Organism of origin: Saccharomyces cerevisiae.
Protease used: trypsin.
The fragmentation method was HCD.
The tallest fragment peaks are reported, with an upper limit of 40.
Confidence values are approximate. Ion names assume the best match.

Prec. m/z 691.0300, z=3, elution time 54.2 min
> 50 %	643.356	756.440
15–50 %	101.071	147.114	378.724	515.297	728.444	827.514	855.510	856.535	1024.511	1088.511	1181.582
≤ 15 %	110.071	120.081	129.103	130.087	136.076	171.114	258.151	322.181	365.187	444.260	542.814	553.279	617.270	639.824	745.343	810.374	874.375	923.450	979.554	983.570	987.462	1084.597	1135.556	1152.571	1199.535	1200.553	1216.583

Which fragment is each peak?
147.114	y1
365.187	y3
617.270	y5
874.375	y7
987.462	y8
1088.511	y9
444.260	b4
515.297	b5
258.151	b5^2+
643.356	b6
322.181	b6^2+
756.440	b7
378.724	b7^2+
855.510	b8
983.570	b9
542.814	b10^2+
129.103	y1-18
130.087	y1-17
553.279	y5-64
810.374	y7-64
1024.511	y9-64
1152.571	y10-64
1199.535	y10-17
728.444	a7
827.514	a8
171.114	internal VA
101.071	imm Q
110.071	imm H

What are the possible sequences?
* RSTVAQLVQTLEQHDAM[Oxidation]K: confident, 99%